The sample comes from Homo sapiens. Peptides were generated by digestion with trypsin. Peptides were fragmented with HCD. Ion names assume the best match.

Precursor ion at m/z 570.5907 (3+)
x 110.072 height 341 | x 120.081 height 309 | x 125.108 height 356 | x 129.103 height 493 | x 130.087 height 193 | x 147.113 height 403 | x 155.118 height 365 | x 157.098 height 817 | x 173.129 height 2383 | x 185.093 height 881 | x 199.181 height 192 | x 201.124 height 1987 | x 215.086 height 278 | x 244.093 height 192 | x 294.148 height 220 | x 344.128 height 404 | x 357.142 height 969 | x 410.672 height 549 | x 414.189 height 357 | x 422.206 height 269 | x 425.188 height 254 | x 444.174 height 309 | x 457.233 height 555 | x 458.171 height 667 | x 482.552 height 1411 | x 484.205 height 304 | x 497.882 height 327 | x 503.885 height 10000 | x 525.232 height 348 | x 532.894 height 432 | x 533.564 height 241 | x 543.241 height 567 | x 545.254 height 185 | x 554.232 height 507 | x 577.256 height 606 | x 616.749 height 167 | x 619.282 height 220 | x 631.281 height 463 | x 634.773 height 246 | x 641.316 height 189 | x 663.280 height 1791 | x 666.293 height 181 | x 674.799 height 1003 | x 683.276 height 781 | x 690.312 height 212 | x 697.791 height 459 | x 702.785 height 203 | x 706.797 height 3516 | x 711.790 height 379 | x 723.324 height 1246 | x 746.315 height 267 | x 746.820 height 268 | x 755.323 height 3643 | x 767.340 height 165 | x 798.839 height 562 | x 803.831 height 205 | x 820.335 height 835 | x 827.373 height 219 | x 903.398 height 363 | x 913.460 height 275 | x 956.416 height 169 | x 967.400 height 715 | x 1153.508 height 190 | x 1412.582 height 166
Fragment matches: [(147.113, "y1 +K"), (294.148, "y2 +M[Oxidation]"), (425.188, "y3 +M"), (554.232, "y4 +E"), (683.276, "y5 +E"), (820.335, "y6 +H"), (410.672, "y6^2"), (967.400, "y7 +F"), (484.205, "y7^2"), (1153.508, "y9 +SV"), (577.256, "y9^2"), (634.773, "y10^2 +D"), (663.280, "y11^2 +G"), (1412.582, "y12 +S"), (706.797, "y12^2"), (755.323, "y13^2 +P"), (503.885, "y13^3"), (798.839, "y14^2 +S"), (532.894, "y14^3"), (201.124, "b2 +LS"), (129.103, "y1-H2O"), (130.087, "y1-NH3"), (619.282, "y5-CH4SO"), (545.254, "y9-CH4SO^2"), (631.281, "y11-CH4SO^2"), (674.799, "y12-CH4SO^2"), (697.791, "y12-H2O^2"), (723.324, "y13-CH4SO^2"), (746.315, "y13-H2O^2"), (173.129, "a2"), (157.098, "int. SP-CO"), (185.093, "int. SP"), (357.142, "int. PSGD"), (444.174, "int. PSGDS"), (543.241, "int. PSGDSV"), (110.072, "immonium H"), (120.081, "immonium F"), (746.820, "y13-H2O^2 13C")]
Assignment: LSPSGDSVFHEEMM[Oxidation]K
Estimated probability: 95%
Close rivals: LSPSGDSVFHEEM[Oxidation]MK 5%
Elemental formula: C72H112N18O26S2
Calculated monoisotopic mass: 1708.7437 Da
Mass error: +3.9 ppm
Explained intensity: 82%